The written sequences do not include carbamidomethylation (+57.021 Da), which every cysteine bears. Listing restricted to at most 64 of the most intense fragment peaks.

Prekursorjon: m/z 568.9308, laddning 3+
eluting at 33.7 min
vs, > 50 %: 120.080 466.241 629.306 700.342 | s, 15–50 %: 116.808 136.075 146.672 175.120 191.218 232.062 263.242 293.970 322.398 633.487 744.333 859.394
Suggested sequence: VAHASYAFNDYYQR, probability 0.90
Mods: none
Formula: C78H105N21O23
Mass error: +0.8 ppm
Matched intensity: 65%
Bonds covered: 5 of 13
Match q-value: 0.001
Precursor neutral mass: 1703.771 Da
Stretches of unproven order: V1-S5, F8-N9, D10-Q13
Assigned peaks: 120.080 [immonium F], 136.075 [immonium Y], 175.120 [y(1)], 466.241 [b(5)], 629.306 [b(6)], 700.342 [b(7)], 744.333 [y(5)]

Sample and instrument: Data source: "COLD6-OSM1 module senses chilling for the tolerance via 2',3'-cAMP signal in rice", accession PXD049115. The biological material was derived from Oryza sativa. The study looks for proteins that interact with the rice chilling sensor COLD6. Chilling-treated seedlings of a transgenic line expressing COLD6ind-GFP were used for anti-GFP co-immunoprecipitation followed by mass spectrometry, in two independent experiments. Sample details: material: seedling; genotype: COLD6ind-GFP transgenic; treatment: chilling 4 °C; time: 1 h chilling, three-leaf stage; extract: anti-GFP co-immunoprecipitation. Proteolytic enzyme: trypsin. The instrument in this experiment was Orbitrap Fusion Lumos; ions were fragmented by HCD.